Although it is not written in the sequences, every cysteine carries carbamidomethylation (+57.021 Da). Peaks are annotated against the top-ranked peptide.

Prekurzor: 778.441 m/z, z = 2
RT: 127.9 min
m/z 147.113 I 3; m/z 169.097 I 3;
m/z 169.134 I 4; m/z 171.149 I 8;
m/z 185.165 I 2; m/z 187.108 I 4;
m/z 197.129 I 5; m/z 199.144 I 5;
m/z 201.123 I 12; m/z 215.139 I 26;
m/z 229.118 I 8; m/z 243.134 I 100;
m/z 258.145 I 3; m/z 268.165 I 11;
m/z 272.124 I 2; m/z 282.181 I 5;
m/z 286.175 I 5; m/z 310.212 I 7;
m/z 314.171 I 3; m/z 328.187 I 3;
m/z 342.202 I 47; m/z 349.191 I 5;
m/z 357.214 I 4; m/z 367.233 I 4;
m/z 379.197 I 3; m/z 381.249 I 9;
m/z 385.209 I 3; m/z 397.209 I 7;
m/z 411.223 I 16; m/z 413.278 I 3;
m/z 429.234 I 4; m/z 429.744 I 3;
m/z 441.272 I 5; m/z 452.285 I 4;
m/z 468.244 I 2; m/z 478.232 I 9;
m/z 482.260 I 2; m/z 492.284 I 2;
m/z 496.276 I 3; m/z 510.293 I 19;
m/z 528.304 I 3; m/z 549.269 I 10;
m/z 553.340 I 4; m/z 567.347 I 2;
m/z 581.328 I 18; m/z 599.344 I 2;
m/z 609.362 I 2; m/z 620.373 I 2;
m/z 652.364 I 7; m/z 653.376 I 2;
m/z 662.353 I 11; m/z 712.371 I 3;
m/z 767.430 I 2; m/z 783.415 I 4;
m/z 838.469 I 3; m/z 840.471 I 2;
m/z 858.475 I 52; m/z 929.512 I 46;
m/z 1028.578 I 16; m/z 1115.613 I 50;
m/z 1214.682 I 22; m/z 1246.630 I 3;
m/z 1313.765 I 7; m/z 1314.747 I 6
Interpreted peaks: 147.113 y1+ +K, 349.191 y3+ +AM, 478.232 y4+ +E, 549.269 y5+ +A, 662.353 y6+ +L, 858.475 y8+ +PV, 429.744 y8++, 929.512 y9+ +A, 1028.578 y10+ +V, 1115.613 y11+ +S, 1214.682 y12+ +V, 1313.765 y13+ +V, 243.134 b2+ +IE, 342.202 b3+ +V, 441.272 b4+ +V, 528.304 b5+ +S, 840.471 y8-H2O+, 510.293 b5-H2O+, 609.362 b6-H2O+, 215.139 a2+, 413.278 a4+, 169.097 internal-AP, 169.134 internal-PV-CO, 171.149 internal-VV-CO, 187.108 internal-VS, 197.129 internal-PV, 199.144 internal-VV, 201.123 internal-EV-CO, 229.118 internal-EV, 258.145 internal-SVA, 268.165 internal-VAP, 272.124 internal-AEA, 286.175 internal-VVS, 310.212 internal-PVL, 314.171 internal-LAE, 328.187 internal-EVV, 357.214 internal-VSVA, 367.233 internal-VAPV, 381.249 internal-APVL, 385.209 internal-LAEA, 581.328 internal-PVLAEA
Top candidate: IEVVSVAPVLAEAMK (99%)
PTMs: none | Monoisotopic mass: 1554.8691 Da | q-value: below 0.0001 | Species: Bdellovibrio bacteriovorus | Neutral mass: 1554.867 Da | Stretches of unproven order: I1-E2, P8-V9, A13-M14

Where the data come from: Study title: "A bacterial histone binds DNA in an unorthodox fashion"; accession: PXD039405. Recorded for this sample: organism: Bdellovibrio bacteriovorus; material: cells; extract: whole cell extract; method: Q Exactive, HCD, 120 min gradient. The sample was digested using trypsin. Fragmented using HCD.